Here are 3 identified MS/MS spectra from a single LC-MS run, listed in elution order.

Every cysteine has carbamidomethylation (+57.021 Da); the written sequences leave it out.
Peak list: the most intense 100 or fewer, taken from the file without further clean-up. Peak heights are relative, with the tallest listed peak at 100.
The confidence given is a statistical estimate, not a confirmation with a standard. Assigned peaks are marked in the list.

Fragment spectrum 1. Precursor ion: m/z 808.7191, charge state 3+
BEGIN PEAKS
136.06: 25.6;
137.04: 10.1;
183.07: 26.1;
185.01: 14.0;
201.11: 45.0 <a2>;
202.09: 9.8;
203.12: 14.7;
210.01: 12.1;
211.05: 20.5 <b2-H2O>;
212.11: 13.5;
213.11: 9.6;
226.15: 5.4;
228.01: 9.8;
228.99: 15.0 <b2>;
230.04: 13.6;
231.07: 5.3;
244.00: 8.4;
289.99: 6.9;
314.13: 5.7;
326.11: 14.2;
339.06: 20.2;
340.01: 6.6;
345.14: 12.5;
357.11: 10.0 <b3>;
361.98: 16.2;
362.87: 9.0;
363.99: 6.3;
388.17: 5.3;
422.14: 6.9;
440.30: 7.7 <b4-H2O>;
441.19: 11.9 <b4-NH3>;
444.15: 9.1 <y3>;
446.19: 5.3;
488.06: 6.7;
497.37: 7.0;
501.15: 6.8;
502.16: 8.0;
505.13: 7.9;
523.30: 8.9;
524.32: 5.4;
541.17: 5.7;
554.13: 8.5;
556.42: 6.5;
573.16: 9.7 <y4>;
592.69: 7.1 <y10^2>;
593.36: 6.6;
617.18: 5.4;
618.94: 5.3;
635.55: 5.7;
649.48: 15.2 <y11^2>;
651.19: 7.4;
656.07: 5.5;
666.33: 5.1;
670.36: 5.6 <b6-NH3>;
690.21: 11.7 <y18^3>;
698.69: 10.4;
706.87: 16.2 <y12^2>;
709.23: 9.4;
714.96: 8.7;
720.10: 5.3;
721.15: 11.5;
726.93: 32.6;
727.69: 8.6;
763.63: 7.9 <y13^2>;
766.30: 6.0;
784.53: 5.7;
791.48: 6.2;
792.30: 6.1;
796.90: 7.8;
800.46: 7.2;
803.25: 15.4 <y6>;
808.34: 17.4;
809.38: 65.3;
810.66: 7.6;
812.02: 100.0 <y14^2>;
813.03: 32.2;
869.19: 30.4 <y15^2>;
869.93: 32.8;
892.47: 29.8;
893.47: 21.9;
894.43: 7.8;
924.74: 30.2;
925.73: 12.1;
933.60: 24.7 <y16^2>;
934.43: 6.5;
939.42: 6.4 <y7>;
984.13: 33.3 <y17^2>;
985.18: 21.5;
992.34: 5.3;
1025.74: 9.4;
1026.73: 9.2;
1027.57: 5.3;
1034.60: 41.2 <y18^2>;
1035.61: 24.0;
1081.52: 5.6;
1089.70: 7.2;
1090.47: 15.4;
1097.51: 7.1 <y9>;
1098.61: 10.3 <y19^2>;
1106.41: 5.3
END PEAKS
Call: EVQTTQDPLDISASK[+8.0142]TEECEK[+8.0142], probability 0.99
Mods: a heavy SILAC label on K15 and a heavy SILAC label on K21
Theoretical neutral mass: 2423.1345 Da
Error: +0.4 ppm
Residues whose order the peaks leave open: E1-V2, A13-S14, T16-E17, C19-K21

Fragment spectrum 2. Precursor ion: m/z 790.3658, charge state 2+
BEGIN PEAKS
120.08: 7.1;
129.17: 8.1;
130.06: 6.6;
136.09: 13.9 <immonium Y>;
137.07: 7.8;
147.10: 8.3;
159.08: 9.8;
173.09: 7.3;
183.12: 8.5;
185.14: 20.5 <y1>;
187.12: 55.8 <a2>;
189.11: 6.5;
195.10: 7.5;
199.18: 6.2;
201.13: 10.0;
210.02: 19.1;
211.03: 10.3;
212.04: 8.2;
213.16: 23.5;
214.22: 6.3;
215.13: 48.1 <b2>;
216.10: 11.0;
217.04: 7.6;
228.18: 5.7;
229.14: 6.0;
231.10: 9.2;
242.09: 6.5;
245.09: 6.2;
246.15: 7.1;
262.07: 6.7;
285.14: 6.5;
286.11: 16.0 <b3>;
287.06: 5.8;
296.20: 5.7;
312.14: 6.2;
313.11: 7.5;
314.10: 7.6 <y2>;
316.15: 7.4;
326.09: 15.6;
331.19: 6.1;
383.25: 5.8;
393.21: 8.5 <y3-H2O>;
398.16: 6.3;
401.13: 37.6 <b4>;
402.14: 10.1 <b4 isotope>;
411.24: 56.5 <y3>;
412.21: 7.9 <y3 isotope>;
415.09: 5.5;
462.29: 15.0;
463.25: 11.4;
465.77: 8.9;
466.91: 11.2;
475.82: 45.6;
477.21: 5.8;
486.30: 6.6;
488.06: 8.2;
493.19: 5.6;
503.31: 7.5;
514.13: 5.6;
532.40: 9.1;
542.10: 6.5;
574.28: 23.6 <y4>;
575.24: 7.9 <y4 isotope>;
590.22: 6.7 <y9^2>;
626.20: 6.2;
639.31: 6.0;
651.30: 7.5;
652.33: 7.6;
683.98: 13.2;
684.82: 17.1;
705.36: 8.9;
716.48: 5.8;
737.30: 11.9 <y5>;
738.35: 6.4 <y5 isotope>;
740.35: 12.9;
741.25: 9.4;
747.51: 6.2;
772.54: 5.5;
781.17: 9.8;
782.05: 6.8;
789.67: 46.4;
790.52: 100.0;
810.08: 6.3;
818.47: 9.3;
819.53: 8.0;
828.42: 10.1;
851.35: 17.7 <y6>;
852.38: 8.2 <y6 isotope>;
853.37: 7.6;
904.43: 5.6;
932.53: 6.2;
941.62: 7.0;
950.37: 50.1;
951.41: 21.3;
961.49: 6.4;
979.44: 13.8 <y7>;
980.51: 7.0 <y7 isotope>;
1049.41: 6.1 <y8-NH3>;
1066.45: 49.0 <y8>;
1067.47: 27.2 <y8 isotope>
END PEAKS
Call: DVADISQNYYPER[+10.0083], probability 0.99
Mods: a heavy SILAC label on R13
Theoretical neutral mass: 1578.7190 Da
Error: -1.2 ppm
Residues whose order the peaks leave open: D1-V2

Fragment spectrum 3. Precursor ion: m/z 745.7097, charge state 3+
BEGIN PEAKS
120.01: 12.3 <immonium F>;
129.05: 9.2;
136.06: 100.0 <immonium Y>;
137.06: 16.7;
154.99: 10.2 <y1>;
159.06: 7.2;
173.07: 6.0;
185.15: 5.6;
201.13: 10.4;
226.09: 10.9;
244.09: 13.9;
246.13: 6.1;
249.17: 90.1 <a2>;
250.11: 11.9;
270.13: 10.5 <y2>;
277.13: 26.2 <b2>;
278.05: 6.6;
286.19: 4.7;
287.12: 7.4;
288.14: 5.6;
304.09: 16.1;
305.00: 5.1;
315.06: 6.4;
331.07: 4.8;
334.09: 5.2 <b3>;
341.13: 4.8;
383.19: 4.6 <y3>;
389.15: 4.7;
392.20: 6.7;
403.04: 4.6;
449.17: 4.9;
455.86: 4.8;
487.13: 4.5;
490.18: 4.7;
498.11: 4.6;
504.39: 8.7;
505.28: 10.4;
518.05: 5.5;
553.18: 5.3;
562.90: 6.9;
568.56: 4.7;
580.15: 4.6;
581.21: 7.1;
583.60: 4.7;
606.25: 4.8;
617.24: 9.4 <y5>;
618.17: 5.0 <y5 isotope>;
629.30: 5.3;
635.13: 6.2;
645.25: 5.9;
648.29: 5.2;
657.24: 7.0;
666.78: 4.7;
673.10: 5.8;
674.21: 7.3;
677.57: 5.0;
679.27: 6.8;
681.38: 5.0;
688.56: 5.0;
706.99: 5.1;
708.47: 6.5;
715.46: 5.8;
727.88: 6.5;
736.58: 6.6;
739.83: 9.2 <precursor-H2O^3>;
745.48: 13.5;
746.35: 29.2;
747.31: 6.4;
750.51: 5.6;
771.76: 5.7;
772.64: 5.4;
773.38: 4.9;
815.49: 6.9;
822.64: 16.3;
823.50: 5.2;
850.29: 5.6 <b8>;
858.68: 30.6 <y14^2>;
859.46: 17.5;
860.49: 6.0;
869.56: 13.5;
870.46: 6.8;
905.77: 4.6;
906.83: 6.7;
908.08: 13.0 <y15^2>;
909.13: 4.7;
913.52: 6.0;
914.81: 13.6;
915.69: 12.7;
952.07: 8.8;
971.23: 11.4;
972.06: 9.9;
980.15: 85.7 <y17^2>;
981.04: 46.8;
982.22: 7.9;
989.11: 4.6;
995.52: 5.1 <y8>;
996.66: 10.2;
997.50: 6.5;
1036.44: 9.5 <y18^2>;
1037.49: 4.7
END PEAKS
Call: YLGSVSENFQDK[+8.0142]LESFLDK[+8.0142], probability 0.99
Mods: a heavy SILAC label on K12 and a heavy SILAC label on K19
Theoretical neutral mass: 2234.1078 Da
Error: -0.2 ppm
Residues whose order the peaks leave open: S6-N8, F9-D11, K12-E14, S15-F16

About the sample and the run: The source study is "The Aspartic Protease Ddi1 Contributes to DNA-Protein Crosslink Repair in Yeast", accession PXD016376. The specimen is from Saccharomyces cerevisiae. Conditions of this sample: material: chromatin fraction. For digestion, trypsin was used. Measured on Orbitrap Fusion (HCD). Fragment m/z values are accurate only to about 0.5.